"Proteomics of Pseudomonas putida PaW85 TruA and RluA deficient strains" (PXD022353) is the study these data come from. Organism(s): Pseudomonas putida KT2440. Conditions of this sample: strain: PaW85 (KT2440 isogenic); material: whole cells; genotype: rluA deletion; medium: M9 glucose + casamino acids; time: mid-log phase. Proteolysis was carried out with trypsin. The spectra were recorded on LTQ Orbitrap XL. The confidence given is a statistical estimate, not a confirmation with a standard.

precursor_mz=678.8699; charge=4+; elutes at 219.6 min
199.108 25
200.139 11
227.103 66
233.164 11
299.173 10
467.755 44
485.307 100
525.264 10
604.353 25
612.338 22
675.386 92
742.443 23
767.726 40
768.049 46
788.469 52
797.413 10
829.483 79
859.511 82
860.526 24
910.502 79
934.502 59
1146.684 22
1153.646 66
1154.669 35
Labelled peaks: 604.353: y6; 675.386: y7; 788.469: y8; 859.511: y9; 299.173: b3; 797.413: b8; 910.502: b9; 612.338: b12^2
Peptide call: GQIKPGDTLIEATSGNTGIALAMAAAIK
Estimated confidence: highly likely
Elemental formula: C117H202N32O39S
Calculated monoisotopic mass: 2711.4528 Da
Precursor mass error: -0.8 ppm
Bond coverage: 8 of 27
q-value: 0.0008
Protein's organism: Pseudomonas putida